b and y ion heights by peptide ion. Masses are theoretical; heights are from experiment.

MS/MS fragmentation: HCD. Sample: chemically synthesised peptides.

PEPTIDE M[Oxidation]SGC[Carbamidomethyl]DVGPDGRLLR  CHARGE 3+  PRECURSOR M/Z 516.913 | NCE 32
175.119 120 y1
235.075 150 b2
292.096 30 b3
307.708 589 y5^2+
413.748 130 y7^2+
442.259 999 y8^2+
491.793 879 y9^2+
549.307 569 y10^2+
567.154 20 b5
614.410 90 y5
629.322 300 y11^2+
657.833 859 y12^2+
701.349 490 y13^2+

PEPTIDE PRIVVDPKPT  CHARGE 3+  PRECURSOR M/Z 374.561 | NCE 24
120.066 20 y1
184.126 40 b3^2+
217.118 549 y2
221.637 220 y4^2+
233.660 330 b4^2+
254.161 110 b2
279.150 60 y5^2+
283.195 110 b5^2+
328.684 10 y6^2+
340.708 549 b6^2+
345.213 80 y3
367.245 230 b3
442.266 769 y4
466.314 999 b4
501.808 10 b9^2+
557.293 180 y5
565.382 150 b5
656.361 60 y6
680.409 120 b6

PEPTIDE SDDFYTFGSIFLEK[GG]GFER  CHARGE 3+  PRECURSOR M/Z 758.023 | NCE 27
175.119 120 y1
203.066 380 b2
304.162 60 y2
318.093 999 b3
440.220 60 y6^2+
451.230 70 y3
465.162 270 b4
496.762 120 y7^2+
508.251 410 y4
570.296 190 y8^2+
626.838 70 y9^2+
628.225 70 b5
670.354 100 y10^2+
698.865 430 y11^2+
750.389 340 y5
772.399 589 y12^2+
822.923 939 y13^2+
879.432 480 y6
904.454 879 y14^2+
977.989 200 y15^2+
992.516 490 y7
1035.502 150 y16^2+
1139.584 729 y8
1252.668 180 y9
1339.700 90 y10
1396.722 230 y11
1543.790 90 y12

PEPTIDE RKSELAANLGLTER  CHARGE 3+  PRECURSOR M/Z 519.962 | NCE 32
175.119 70 y1
304.162 20 y2
307.685 30 b5^2+
343.203 80 b6^2+
344.703 20 y6^2+
378.722 60 b7^2+
405.209 190 y3
435.743 100 b8^2+
492.285 50 b9^2+
501.278 70 b4
518.293 170 y4
520.796 10 b10^2+
575.315 999 y5
614.362 70 b5
685.399 120 b6
688.399 200 y6
756.436 90 b7
802.442 160 y7
870.479 140 b8
873.479 80 y8
944.516 20 y9
1040.585 10 b10

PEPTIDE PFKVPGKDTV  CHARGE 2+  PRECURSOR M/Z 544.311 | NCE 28
219.134 60 y2
245.128 230 b2
373.223 190 b3
377.734 20 b7^2+
422.250 100 y8^2+
435.248 50 b8^2+
462.256 30 y4
472.292 460 b4
485.771 150 b9^2+
495.785 80 y9^2+
519.277 40 y5
616.330 999 y6
715.398 270 y7
754.461 10 b7
843.493 270 y8
869.488 30 b8
970.536 20 b9
990.562 110 y9

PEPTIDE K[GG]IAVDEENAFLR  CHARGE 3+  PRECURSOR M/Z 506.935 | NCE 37
175.119 470 y1
288.203 589 y2
356.229 280 b2
427.266 460 b3
435.271 729 y3
506.309 859 y4
526.335 170 b4
620.352 999 y5
641.362 260 b5
749.394 230 y6
770.404 170 b6
878.437 70 y7
899.447 110 b7

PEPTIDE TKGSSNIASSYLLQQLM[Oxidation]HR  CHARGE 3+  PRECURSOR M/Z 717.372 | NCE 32
175.119 818 y1
230.150 454 b2
312.178 363 y2
374.203 182 b4
459.213 363 y3
471.253 91 y7^2+
572.297 363 y4
575.278 182 b6
688.362 272 b7
696.359 182 y11^2+
700.356 818 y5
788.419 182 y13^2+
828.414 999 y6
845.441 91 y14^2+
846.432 182 b9
933.464 272 b10
941.499 726 y7
960.983 454 y17^2+
1054.583 182 y8
1096.527 636 b11
1209.611 363 b12
1304.678 91 y10
1391.710 182 y11

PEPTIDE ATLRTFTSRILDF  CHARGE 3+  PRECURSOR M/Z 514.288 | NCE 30
166.086 330 y1
173.092 70 b2
281.113 130 y2
442.277 20 b4
517.791 110 b9^2+
543.325 30 b5
574.333 90 b10^2+
628.343 50 y10^2+
630.875 270 b11^2+
663.382 20 y5
684.885 480 y11^2+
688.388 999 b12^2+
690.393 50 b6
735.409 240 y12^2+
750.414 90 y6
851.462 90 y7